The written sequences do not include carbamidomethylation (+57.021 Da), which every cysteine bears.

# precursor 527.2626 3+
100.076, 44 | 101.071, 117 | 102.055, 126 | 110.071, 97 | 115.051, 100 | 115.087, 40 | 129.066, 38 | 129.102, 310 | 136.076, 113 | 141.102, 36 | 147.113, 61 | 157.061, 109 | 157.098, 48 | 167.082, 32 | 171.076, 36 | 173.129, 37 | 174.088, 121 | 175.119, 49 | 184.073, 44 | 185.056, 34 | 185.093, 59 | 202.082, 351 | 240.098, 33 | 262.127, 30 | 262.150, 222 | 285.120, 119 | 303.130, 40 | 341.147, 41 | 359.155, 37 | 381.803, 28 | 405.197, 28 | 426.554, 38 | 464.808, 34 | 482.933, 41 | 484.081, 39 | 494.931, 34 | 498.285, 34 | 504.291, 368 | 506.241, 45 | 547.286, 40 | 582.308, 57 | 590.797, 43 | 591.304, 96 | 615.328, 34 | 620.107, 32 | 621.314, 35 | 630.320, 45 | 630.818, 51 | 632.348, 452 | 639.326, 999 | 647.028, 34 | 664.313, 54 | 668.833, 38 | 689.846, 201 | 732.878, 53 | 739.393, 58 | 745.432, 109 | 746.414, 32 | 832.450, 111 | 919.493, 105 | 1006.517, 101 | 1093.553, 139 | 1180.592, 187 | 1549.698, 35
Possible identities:
* NSTPSSSSSLQKSRN 99%
Modifications: none; Theoretical neutral mass: 1578.7598 Da; Backbone bonds with an ion: 10 of 14; Species: Homo sapiens; Residues the ladder does not order: N1-S2, K12-N15
Explained peaks:
504.291 → y4
632.348 → y5
745.432 → y6
832.450 → y7
919.493 → y8
1006.517 → y9
1093.553 → y10
547.286 → y10 2+
1180.592 → y11
590.797 → y11 2+
639.326 → y12 2+
426.554 → y12 3+
689.846 → y13 2+
202.082 → b2
303.130 → b3
115.051 → y1-H2O
615.328 → y5-NH3
630.320 → y12-H2O 2+
630.818 → y12-NH3 2+
184.073 → b2-H2O
185.056 → b2-NH3
285.120 → b3-H2O
174.088 → a2
157.098 → PS-CO internal
167.082 → PS-H2O internal
185.093 → PS internal
359.155 → PSSS internal
101.071 → imm(Q)

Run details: Taxonomy: Homo sapiens. Tryptic digests of Jurkat lysates; K-GG peptide immunoprecipitation with crosslinked antibody; offline basic reversed-phase fractionation (8 fractions) for SILAC samples; LC-MS/MS on Q Exactive. Experimental condition: extract: K-GG peptide immunoprecipitation; treatment: none. The data were collected using HCD fragmentation.